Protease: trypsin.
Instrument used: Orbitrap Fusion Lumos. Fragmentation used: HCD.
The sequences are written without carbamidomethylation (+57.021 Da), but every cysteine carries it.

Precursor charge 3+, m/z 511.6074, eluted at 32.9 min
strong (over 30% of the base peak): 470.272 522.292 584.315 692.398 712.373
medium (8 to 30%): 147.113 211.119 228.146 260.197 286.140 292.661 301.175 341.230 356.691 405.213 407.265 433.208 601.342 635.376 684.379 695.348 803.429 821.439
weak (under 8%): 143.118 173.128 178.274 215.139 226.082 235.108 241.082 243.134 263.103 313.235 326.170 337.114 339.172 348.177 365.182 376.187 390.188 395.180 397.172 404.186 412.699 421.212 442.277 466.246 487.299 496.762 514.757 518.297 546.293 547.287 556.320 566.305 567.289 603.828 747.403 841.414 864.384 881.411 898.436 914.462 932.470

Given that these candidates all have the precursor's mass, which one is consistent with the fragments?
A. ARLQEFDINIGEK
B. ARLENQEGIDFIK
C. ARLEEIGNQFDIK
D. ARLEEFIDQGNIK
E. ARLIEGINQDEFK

ARLENQEGIDFIK, choice B.

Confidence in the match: 0.99
Fragment ions:
  147.113 y1
  211.119 b2-NH3
  215.139 int(LE-CO)
  228.146 b2
  235.108 int(DF-CO)
  243.134 int(LE)
  260.197 y2
  263.103 int(DF)
  286.140 int(GID)
  292.661 b5^2+
  313.235 a3
  341.230 b3
  348.177 b6-NH3^2+
  356.691 b6^2+
  376.187 int(IDF)
  407.265 y3
  412.699 b7-NH3^2+
  421.212 b7^2+
  433.208 int(GIDF)
  442.277 a4
  466.246 y8-H2O^2+
  470.272 b4
  522.292 y4
  556.320 a5
  566.305 b5-H2O
  567.289 b5-NH3
  584.315 b5
  635.376 y5
  684.379 a6
  692.398 y6
  695.348 b6-NH3
  712.373 b6
  803.429 y7-H2O
  821.439 y7
  841.414 b7
  881.411 b8-NH3
  898.436 b8
  932.470 y8-NH3